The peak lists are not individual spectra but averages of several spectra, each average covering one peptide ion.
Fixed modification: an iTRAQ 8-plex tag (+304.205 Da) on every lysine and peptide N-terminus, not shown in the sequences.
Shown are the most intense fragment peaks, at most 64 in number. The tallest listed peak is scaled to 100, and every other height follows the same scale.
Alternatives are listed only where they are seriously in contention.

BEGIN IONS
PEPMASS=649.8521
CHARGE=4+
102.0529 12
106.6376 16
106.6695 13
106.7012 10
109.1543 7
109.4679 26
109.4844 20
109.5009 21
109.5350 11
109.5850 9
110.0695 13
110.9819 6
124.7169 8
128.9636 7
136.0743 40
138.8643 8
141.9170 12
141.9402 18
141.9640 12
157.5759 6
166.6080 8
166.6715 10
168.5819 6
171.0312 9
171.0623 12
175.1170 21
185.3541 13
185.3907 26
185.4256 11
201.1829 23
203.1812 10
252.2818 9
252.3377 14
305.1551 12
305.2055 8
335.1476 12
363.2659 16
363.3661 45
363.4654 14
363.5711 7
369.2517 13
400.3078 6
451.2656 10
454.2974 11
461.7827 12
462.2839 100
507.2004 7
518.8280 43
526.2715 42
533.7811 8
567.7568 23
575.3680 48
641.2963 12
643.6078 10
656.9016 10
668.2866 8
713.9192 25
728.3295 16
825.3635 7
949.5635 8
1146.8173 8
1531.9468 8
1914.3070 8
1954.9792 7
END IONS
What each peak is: 175.1170: y1 +R; 526.2715: y4 +GFF; 641.2963: y5 +N[+0.9840]; 728.3295: y6 +S; 369.2517: b1(2+) +K; 462.2839: b3(2+) +AD; 518.8280: b4(2+) +L; 575.3680: b5(2+) +L; 656.9016: b6(2+) +Y; 713.9192: b7(2+) +N; 305.1551: y2-NH3; 102.0529: E immonium; 136.0743: Y immonium; 305.2055: tag ion
Proposed sequence: KADLLYNAIEESN[+0.9840]GFFR
Confidence: 99%
Modified residues: deamidation on N13
Molecular formula: C104[13C]14H182N28[15N]2O35
Calculated mass: 2595.3794 Da
Share of listed intensity explained: 40%
Backbone bonds with an ion: 10 of 16
Protein match: Phosphoserine aminotransferase 1, chloroplastic (PSAT1, Q96255)
Organism: Arabidopsis thaliana
Order not shown by the fragments: A2-D3, A8-E11, G14-F16

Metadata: The sample was obtained from Arabidopsis thaliana. Which fragmentation method? HCD.